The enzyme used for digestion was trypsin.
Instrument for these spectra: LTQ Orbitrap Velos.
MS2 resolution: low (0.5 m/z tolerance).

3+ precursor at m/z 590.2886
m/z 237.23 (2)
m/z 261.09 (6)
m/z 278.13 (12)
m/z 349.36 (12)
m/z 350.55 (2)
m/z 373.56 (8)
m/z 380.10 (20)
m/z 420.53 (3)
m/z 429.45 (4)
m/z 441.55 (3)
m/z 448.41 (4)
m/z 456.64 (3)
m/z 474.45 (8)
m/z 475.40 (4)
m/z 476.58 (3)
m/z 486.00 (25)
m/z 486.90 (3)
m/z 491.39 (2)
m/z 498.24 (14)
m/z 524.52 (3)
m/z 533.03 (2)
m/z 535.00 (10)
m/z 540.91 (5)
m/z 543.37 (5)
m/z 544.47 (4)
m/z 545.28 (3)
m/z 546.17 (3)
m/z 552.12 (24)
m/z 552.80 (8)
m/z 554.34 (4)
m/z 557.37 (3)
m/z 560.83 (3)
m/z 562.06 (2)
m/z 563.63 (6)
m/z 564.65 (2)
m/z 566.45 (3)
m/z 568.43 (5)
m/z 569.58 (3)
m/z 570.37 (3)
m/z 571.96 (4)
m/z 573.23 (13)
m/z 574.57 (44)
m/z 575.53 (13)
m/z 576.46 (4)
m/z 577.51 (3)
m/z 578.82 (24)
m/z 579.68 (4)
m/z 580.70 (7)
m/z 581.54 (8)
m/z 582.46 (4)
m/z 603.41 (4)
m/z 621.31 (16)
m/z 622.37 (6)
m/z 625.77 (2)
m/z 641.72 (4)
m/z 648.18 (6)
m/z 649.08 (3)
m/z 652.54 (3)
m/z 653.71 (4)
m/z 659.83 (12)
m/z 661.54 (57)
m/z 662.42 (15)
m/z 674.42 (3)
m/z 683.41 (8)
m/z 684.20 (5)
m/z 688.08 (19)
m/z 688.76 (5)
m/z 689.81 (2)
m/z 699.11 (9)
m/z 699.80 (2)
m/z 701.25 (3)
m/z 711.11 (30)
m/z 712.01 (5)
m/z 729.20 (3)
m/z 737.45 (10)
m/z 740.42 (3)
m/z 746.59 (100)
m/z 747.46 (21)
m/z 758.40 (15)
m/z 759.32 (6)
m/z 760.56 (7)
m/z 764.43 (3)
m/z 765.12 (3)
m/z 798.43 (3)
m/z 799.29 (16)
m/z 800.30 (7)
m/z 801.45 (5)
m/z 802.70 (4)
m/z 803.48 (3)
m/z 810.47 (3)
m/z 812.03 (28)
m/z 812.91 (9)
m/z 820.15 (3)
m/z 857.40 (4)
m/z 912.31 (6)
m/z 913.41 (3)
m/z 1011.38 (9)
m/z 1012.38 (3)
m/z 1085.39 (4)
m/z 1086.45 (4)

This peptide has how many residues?
Residues: 15.

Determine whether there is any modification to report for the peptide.
Yes. What should be reported: methylthio (MMTS) blocking on C1.

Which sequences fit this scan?
C(+45.99)QAVHVDIVHFTPEK - almost certain

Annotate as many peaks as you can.
y5 621.31; y6 +H 758.40; y7 +V 857.40; y8^2+ +I 486.00; y11^2+ +HVD 661.54; y12^2+ +V 711.11; y13^2+ +A 746.59; y14^2+ +Q 810.47; b2 +C(+45.99)Q 278.13; b7 799.29; b9 +IV 1011.38; b10^2+ +H 574.57; b12^2+ +FT 699.11; b14^2+ +PE 812.03; y6-H2O 740.42; y13-H2O^2+ 737.45; b2-NH3 261.09; y5 13C 622.37; y6 13C 759.32; b7 13C 800.30; b9 13C 1012.38

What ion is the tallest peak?
Ion: y13^2+. m/z: 746.59. Corresponds to the last 13 residues (AVHVDIVHFTPEK), charge 2+.

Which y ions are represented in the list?
y5, y6, y7, y8, y11, y12, y13 and y14.

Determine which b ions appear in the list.
b2, b7, b9, b10, b12 and b14.

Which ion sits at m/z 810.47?
Peak at m/z 810.47, assigned y14^2+: the last 14 residues (QAVHVDIVHFTPEK), charge 2+.